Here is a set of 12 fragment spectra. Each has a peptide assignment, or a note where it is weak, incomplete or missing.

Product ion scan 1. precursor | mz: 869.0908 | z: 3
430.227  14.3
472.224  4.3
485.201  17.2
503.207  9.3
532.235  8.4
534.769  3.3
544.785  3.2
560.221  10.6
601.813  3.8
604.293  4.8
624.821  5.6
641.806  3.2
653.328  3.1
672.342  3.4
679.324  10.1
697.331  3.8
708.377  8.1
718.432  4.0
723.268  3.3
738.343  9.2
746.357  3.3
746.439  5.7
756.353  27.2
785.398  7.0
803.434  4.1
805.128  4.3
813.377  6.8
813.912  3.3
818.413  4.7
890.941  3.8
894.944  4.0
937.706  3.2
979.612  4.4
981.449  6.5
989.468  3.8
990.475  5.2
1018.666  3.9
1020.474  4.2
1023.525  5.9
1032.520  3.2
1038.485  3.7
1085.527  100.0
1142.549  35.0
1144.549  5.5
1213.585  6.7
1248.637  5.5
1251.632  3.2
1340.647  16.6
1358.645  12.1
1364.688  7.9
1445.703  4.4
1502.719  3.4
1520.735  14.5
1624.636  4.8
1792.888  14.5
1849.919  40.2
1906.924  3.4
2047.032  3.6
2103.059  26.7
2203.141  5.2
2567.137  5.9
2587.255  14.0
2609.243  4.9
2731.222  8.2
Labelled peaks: 430.227: y(4) | 485.201: b(6)-H2O | 503.207: b(6) | 641.806: y(14)-H2O++ | 679.324: y(15)++ | 738.343: b(9)-H2O | 756.353: b(9) | 813.377: b(10) | 818.413: y(8) | 981.449: b(12) | 1020.474: b(13)-H2O | 1023.525: y(23)++ | 1038.485: b(13) | 1085.527: y(11) | 1142.549: y(12) | 1213.585: y(13) | 1248.637: b(15) | 1445.703: b(18)-H2O | 1502.719: b(19)-H2O | 1520.735: b(19) | 1792.888: y(20) | 1849.919: y(21) | 2103.059: y(24)
Proposed peptides:
1. GSDGSVGPVGPAGPIGSAGPP[Oxidation]GFP[Oxidation]GAP[Oxidation]GP[Oxidation]K (confidence 35%)
Precursor neutral mass: 2604.251 Da

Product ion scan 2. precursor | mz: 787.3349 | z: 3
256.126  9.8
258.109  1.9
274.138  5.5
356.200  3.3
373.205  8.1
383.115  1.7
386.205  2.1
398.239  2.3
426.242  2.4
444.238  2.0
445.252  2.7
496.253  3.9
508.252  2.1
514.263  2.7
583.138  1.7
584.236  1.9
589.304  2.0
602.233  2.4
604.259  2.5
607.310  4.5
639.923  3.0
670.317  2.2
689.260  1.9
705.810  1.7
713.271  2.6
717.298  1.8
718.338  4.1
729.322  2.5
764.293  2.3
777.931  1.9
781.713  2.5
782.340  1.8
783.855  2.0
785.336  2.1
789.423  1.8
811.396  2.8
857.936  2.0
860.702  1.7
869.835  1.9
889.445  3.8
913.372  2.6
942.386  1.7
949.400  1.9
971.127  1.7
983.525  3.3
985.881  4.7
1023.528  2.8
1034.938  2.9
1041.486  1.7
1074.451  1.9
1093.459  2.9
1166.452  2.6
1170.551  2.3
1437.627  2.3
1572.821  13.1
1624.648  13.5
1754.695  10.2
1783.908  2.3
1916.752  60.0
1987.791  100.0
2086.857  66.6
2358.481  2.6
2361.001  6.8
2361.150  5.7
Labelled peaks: 256.126: b(3)-H2O | 274.138: b(3) | 373.205: b(4) | 426.242: b(5)-H2O | 589.304: b(6)-H2O | 602.233: WHDY internal | 607.310: b(6) | 718.338: b(7)-H2O | 985.881: y(15)-NH3++ | 1034.938: y(16)-H2O++ | 1093.459: y(17)++ | 1166.452: y(8) | 1624.648: y(12) | 1916.752: y(14) | 1987.791: y(15) | 2086.857: y(16)
Proposed peptides:
1. SSVVAYEGQSWHDYC[Carbamidomethyl]FHC[Carbamidomethyl]K (confidence 90%)
Share of listed intensity explained: 68%
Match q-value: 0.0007
Precursor neutral mass: 2358.983 Da
Residues the ladder does not order: G8-W11, H12-K19

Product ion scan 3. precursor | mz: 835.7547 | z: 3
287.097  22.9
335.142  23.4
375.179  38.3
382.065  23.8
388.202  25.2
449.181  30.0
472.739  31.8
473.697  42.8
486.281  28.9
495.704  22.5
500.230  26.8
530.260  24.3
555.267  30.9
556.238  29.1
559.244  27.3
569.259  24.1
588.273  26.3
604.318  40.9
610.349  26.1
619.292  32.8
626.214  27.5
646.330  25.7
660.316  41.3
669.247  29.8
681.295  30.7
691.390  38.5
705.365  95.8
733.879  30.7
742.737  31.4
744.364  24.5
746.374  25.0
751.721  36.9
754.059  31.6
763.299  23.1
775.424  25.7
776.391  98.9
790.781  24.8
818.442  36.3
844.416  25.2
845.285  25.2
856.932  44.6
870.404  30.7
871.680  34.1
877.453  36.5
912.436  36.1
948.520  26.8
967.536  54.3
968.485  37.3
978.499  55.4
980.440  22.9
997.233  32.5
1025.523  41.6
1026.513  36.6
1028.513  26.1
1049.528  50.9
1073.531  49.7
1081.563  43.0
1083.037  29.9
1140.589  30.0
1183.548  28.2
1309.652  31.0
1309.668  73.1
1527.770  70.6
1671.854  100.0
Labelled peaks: 388.202: y(3)-H2O | 604.318: y(5) | 646.330: b(12)-H2O++ | 705.365: y(6) | 776.391: y(7) | 856.932: b(16)-NH3++ | 877.453: y(8) | 948.520: b(9)-H2O | 978.499: y(9) | 1025.523: y(19)++ | 1049.528: y(10) | 1073.531: y(20)-H2O++ | 1081.563: b(10) | 1309.668: b(12) | 1527.770: b(14)
Proposed peptides:
1. DLLNGVKPQ[Deamidated]DIDFATTATPTQMK (confidence 50%)
2. DLLN[Deamidated]GVKPQDIDFATTATPTQMK (confidence 35%)
The fragments leave the site open.
Precursor neutral mass: 2504.242 Da

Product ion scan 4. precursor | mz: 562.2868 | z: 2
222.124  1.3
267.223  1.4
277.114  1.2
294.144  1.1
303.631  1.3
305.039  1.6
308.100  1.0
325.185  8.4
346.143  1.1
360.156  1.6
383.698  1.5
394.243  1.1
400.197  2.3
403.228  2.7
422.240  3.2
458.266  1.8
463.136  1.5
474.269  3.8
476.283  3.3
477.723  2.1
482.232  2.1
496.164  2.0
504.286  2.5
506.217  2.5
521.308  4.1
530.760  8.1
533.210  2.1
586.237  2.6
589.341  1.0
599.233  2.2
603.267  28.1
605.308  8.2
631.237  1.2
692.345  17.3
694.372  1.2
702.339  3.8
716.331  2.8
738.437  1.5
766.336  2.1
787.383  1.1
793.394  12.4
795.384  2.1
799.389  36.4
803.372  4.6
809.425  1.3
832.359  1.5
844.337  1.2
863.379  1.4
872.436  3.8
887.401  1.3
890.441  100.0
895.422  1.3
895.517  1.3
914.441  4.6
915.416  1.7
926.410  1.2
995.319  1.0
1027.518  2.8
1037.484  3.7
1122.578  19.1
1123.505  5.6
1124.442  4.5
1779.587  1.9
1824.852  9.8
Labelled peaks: 325.185: b(3) | 394.243: a(4) | 400.197: y(7)++ | 422.240: b(4) | 504.286: b(5)-NH3 | 506.217: y(4) | 521.308: b(5) | 586.237: y(5)-NH3 | 603.267: y(5) | 702.339: y(6) | 799.389: y(7)
Proposed peptides:
1. PLNPVPGC[Carbamidomethyl]NR (confidence 75%)
Precursor neutral mass: 1122.559 Da

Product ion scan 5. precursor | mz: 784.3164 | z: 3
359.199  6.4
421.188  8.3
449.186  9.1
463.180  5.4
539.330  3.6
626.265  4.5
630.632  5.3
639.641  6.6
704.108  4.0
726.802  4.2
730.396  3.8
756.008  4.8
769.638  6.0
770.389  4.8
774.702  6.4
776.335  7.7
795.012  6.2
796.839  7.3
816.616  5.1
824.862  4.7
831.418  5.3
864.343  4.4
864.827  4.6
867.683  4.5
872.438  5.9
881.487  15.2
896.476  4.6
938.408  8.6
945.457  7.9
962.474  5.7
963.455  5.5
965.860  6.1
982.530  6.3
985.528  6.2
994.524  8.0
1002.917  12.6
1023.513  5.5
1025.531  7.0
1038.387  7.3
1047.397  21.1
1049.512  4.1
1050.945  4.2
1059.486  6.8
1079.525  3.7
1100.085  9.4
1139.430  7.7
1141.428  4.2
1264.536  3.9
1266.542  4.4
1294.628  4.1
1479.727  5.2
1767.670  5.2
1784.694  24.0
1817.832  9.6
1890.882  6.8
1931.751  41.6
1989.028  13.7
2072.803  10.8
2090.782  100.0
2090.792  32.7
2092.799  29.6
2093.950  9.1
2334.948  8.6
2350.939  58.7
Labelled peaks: none
Proposed peptides: no reliable match
Precursor neutral mass: 2349.927 Da

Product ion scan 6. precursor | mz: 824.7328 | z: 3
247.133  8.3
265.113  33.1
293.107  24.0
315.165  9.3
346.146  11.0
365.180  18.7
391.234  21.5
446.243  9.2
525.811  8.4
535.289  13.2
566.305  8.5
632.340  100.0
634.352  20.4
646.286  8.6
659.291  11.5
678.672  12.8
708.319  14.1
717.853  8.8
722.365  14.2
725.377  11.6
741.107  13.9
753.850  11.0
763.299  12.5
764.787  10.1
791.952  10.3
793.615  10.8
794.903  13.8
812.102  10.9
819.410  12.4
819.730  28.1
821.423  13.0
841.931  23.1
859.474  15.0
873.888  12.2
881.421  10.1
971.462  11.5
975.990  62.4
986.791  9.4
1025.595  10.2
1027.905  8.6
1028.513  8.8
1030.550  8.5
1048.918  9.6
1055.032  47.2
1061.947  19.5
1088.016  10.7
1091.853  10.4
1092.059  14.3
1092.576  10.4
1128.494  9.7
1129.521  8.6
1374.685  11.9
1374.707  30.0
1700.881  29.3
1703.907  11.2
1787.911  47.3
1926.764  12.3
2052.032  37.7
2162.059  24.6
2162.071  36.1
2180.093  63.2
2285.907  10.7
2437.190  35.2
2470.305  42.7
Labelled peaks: 315.165: SLN internal | 346.146: b(3)-H2O | 391.234: y(3) | 535.289: y(5) | 632.340: y(6) | 841.931: y(16)-H2O++ | 859.474: y(8) | 975.990: y(18)++ | 1055.032: y(20)++ | 1092.576: y(11)-H2O | 1374.685: y(13) | 1700.881: y(16) | 1787.911: y(17) | 2052.032: y(19) | 2162.071: y(21)-H2O | 2180.093: y(21)
Proposed peptides:
1. YEAGTYSLNVTYGGHQVPGSPFK (confidence 99%)
Share of listed intensity explained: 44%
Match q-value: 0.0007
Precursor neutral mass: 2471.177 Da
Residues the ladder does not order: Y1-E2, L8-V10, T11-H15, Q16-V17, G19-S20, P21-K23

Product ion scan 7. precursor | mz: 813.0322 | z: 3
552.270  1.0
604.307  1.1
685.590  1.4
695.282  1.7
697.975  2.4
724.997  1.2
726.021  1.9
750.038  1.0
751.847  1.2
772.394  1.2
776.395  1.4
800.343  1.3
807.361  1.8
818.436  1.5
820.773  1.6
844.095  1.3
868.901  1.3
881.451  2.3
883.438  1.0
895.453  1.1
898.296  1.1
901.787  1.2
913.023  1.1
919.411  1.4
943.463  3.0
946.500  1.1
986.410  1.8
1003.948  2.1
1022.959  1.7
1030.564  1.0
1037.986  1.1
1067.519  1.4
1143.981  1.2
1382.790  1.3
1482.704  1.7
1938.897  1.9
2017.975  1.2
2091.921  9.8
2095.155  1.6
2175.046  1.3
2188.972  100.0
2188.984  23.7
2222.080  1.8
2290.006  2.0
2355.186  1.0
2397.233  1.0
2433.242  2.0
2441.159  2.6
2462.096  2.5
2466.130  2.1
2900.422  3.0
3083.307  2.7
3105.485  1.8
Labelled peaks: 552.270: PPLED internal | 697.975: y(17)+++ | 807.361: precursor-NH3+++ | 943.463: y(8) | 2091.921: y(17) | 2188.972: y(18) | 2290.006: y(19)
Proposed peptides:
1. FTPPLEDSC[Carbamidomethyl]FHYGFN[Deamidated]SNYLK (confidence 15%)
2. FTPPLEDSC[Carbamidomethyl]FHYGFNSN[Deamidated]YLK (confidence 15%)
The fragments leave the site open.
Precursor neutral mass: 2436.075 Da

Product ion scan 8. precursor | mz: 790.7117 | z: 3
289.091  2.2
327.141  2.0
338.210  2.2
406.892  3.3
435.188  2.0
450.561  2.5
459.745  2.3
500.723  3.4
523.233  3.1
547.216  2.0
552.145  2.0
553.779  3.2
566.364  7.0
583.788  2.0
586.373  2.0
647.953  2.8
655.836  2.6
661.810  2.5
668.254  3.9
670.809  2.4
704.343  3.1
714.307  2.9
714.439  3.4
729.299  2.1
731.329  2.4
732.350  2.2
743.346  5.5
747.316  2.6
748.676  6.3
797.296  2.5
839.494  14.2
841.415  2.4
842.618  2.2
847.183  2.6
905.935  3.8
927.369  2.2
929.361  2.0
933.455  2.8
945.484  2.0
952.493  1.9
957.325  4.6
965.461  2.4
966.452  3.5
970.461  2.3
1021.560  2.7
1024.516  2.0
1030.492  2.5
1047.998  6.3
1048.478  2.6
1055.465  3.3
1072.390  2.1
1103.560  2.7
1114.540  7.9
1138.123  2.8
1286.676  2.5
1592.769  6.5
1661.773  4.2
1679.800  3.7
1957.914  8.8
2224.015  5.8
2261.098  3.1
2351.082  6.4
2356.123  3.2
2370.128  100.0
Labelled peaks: 661.810: y(12)-H2O++ | 670.809: y(12)++ | 905.935: b(17)++ | 970.461: b(18)-H2O++ | 1030.492: b(9) | 1047.998: b(19)++ | 1055.465: y(9) | 1114.540: b(10)-NH3 | 1661.773: b(16)-H2O | 1679.800: b(16) | 1957.914: b(18) | 2224.015: b(20) | 2370.128: precursor
Proposed peptides:
1. ALC[Carbamidomethyl]DRDVTVTAIGIGDMFHEK and a sodium ion in place of a proton (+21.982 Da), position not fixed by the fragments (confidence 35%)
Precursor neutral mass: 2369.113 Da

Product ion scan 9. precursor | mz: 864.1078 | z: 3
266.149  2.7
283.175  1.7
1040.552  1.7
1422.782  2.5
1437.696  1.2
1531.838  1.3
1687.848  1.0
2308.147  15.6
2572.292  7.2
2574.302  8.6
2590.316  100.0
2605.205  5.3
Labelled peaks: 266.149: b(2)-NH3 | 283.175: b(2) | 1437.696: b(13) | 1687.848: b(15) | 2308.147: y(21) | 2590.316: precursor
Proposed peptides:
1. [Delta:H(2)C(2)]-QKPDGVFQEDAPVIHQEMIGGLR (confidence 40%)
Precursor neutral mass: 2589.302 Da

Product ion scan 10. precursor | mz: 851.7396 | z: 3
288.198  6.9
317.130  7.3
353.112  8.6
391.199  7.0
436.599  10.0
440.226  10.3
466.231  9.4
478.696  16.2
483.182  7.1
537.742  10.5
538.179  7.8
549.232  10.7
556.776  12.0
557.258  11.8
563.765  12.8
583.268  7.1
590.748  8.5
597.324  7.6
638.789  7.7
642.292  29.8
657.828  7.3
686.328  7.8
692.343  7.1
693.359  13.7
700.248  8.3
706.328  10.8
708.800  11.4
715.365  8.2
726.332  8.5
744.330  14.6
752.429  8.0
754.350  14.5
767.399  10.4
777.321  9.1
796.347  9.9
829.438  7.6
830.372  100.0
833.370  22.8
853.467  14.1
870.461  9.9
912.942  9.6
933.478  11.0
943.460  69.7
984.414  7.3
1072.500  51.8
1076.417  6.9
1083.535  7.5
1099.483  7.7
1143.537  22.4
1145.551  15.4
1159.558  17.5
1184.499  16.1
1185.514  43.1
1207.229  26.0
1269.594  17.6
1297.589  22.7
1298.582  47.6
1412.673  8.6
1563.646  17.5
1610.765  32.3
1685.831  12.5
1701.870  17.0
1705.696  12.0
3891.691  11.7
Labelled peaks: 563.765: y(10)-NH3++ | 642.292: y(5) | 830.372: y(7) | 943.460: y(8) | 984.414: b(9) | 1072.500: y(9) | 1143.537: y(10) | 1184.499: b(11) | 1269.594: a(12) | 1297.589: b(12) | 1610.765: b(15)
Proposed peptides:
1. SIVQGC[Carbamidomethyl]HN[Deamidated]SAELIAEISTAC[Carbamidomethyl]TYK (confidence 65%)
2. SIVQ[Deamidated]GC[Carbamidomethyl]HNSAELIAEISTAC[Carbamidomethyl]TYK (confidence 15%)
The fragments leave the site open.
Precursor neutral mass: 2552.197 Da

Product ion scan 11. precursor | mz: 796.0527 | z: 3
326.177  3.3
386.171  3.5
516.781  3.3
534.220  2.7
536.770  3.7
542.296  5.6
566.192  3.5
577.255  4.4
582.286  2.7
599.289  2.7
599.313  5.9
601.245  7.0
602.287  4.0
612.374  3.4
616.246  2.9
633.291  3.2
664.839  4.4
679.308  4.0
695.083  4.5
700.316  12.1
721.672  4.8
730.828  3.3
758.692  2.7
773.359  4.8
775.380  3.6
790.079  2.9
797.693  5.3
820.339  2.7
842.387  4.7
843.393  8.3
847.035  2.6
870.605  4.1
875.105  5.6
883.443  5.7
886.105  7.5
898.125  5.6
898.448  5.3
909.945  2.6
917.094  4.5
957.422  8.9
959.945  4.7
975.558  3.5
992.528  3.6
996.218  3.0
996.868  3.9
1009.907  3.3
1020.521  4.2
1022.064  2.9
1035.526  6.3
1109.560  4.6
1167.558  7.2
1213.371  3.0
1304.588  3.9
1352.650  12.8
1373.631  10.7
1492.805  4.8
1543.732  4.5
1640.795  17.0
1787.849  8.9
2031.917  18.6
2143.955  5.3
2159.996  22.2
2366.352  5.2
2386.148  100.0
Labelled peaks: none
Proposed peptides: unidentified
Precursor neutral mass: 2385.136 Da

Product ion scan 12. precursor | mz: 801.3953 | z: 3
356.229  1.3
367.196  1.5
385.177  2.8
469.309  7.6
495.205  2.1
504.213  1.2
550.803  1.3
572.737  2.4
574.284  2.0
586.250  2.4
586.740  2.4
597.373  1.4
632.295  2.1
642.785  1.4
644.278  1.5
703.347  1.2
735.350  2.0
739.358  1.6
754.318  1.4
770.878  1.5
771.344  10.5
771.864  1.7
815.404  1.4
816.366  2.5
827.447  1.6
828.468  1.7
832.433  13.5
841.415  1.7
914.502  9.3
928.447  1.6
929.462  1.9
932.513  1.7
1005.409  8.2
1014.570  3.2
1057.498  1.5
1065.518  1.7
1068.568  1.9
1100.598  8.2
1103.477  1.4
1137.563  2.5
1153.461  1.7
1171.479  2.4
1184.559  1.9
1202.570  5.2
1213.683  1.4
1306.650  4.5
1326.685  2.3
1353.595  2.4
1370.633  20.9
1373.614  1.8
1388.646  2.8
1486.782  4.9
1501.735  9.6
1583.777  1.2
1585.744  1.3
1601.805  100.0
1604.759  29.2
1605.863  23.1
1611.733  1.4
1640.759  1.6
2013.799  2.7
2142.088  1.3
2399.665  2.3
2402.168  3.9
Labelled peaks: 550.803: y(10)++ | 586.250: b(11)-H2O++ | 586.740: b(11)-NH3++ | 597.373: y(5) | 642.785: b(12)-H2O++ | 914.502: y(8) | 1005.409: b(9) | 1100.598: y(10) | 1171.479: b(11)-H2O | 1213.683: y(11) | 2142.088: y(20) | 2402.168: precursor
Proposed peptides:
1. METTHSFGNPSISVSTQ[Deamidated]QPPKK (confidence 85%)
Share of listed intensity explained: 12%
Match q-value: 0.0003
Precursor neutral mass: 2401.164 Da
Residues the ladder does not order: M1-E2, T3-N9, P10-S11, S13-V14, S15-Q17, Q18-K22

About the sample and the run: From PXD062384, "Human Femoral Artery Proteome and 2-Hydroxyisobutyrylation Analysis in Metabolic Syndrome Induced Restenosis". Material from Homo sapiens was analysed. enzyme=trypsin. Source instrument: timsTOF Pro. Fragment peaks have been charge-reduced to 1+ wherever their charge could be determined.